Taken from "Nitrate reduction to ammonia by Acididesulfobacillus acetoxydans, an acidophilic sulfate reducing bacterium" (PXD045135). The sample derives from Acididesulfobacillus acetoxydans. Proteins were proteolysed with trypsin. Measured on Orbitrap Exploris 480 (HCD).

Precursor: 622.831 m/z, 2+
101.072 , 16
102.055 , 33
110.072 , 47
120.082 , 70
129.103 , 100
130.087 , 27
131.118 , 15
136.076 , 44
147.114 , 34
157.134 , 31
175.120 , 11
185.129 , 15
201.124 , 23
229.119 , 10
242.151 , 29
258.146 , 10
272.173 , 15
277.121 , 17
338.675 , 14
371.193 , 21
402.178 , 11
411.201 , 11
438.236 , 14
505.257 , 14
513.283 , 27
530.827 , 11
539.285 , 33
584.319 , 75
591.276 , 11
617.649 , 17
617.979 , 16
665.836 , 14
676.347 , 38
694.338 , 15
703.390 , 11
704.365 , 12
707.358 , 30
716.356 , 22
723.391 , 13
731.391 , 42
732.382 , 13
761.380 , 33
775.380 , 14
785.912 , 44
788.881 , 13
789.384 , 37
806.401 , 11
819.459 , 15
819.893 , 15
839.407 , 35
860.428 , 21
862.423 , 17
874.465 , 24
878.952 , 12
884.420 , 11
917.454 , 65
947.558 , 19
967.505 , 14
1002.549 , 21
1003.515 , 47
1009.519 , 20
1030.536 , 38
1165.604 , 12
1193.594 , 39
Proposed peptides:
1) LQELGLSEAER, probable, 90%
Calculated monoisotopic mass: 1243.6408 Da | Intensity explained: 15% | Bonds covered: 6 of 10 | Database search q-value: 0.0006 | Taxon: Acididesulfobacillus acetoxydans | Measured neutral mass: 1243.647 Da
Labelled peaks: 101.072 Imm-Q | 102.055 Imm-E | 175.120 y1 | 242.151 b2 | 371.193 b3 | 591.276 y5 | 704.365 y6 | 761.380 y7 | 874.465 y8 | 1003.515 y9
Apparently also in the isolation window: VRQEAFEGLYHTYQK, 3+, precursor 623.65. Ions: 147.114 y1 | 438.236 y3 | 513.283 b4 | 539.285 y4 | 584.319 b5 | 676.347 y5 | 731.391 b6 | 839.407 y6 | 860.428 b7 | 917.454 b8 | 1009.519 y8 | 1030.536 b9 | 1193.594 b10